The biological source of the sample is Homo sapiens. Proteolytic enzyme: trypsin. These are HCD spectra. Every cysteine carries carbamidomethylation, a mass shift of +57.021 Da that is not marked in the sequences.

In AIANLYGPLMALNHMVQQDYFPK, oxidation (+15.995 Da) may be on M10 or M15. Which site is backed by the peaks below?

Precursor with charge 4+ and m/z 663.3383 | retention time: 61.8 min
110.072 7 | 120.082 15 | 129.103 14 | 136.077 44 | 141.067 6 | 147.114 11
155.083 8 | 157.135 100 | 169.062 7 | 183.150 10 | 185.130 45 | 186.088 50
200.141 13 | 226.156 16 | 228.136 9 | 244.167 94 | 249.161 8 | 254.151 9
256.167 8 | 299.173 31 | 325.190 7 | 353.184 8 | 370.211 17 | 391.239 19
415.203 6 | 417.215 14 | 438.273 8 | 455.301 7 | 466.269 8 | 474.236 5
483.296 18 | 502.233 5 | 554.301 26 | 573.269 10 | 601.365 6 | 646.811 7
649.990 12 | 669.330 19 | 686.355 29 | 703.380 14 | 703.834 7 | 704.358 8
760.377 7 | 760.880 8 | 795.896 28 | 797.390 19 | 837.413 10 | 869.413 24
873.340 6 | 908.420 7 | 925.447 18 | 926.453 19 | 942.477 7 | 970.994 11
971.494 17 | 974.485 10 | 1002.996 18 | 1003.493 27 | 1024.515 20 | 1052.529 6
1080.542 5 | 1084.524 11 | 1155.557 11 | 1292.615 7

It is on M10, making the peptide AIANLYGPLM[+15.9949]ALNHMVQQDYFPK. A fit to y10 2+ at 646.811, y13 2+ at 795.896 and y9 at 1155.557 is obtained with M10 and not with M15.

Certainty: 99%
Assigned peaks: a2 (157.135), y2 (244.167), int AN (186.088), b2 (185.130), imm. Y (136.077), int IAN (299.173), b7-NH3 (686.355), y13 2+ (795.896), y17 2+ iso1 (1003.493), y4 (554.301), y14 2+ (869.413), y8 (1024.515), y5 (669.330), y7 iso1 (926.453), y6 (797.390), y3 (391.239), b5 (483.296), y17 2+ (1002.996), y7 (925.447), b4 (370.211), y17-CH4SO 2+ iso1 (971.494), y2-H2O (226.156), imm. F (120.082), y1-H2O (129.103), b7 (703.380), int NL-CO (200.141), y16 3+ (649.990), y17-CH4SO 2+ (970.994), y18 2+ (1084.524), y1 (147.114), y9 (1155.557), y16 2+ (974.485), y14-CH4SO 2+ (837.413), int NL (228.136), b4-NH3 (353.184), b3 (256.167), b5-NH3 (466.269), int GP (155.083), y12 2+ iso1 (760.880), y10 2+ (646.811), imm. H (110.072), y16-CH4SO 2+ (942.477), y12 2+ (760.377), y10 (1292.615), y11 2+ (703.834), a5 (455.301), y7-NH3 (908.420), int GPLM[+15.9949] (415.203), y18-CH4SO 2+ (1052.529)